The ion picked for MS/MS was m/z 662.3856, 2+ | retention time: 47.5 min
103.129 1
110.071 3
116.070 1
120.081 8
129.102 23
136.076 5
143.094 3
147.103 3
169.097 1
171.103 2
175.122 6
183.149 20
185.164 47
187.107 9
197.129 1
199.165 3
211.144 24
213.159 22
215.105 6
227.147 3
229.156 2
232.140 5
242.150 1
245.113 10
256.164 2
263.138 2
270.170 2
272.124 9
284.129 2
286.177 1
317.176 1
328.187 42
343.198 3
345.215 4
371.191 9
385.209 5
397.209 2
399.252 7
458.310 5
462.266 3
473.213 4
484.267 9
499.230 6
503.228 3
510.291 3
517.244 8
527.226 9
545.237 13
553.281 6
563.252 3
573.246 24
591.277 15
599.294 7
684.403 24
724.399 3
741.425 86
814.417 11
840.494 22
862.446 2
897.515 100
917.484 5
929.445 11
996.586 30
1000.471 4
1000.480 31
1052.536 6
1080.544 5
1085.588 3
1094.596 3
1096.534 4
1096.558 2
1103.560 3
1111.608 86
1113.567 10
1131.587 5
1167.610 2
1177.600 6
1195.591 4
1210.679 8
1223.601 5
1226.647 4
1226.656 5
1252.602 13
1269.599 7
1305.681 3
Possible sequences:
1) IVDVGVGPELLGR | 0.99
Error: +0.6 ppm
Bonds covered: 9 of 12
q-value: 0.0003
Measured neutral mass: 1322.757 Da
Fragment matches: y2 232.140 | y4 458.310 | y6 684.403 | y7 741.425 | y8 840.494 | y9 897.515 | y10 996.586 | y11 1111.608 | y12 1210.679 | b2 213.159 | b3 328.187 | y7-NH3 724.399 | a2 185.164 | VGV internal 256.164 | DVG internal 272.124 | VDVG internal 371.191 | GPEL internal 397.209 | PELLG internal 510.291

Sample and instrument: Digestion of the proteins employed trypsin.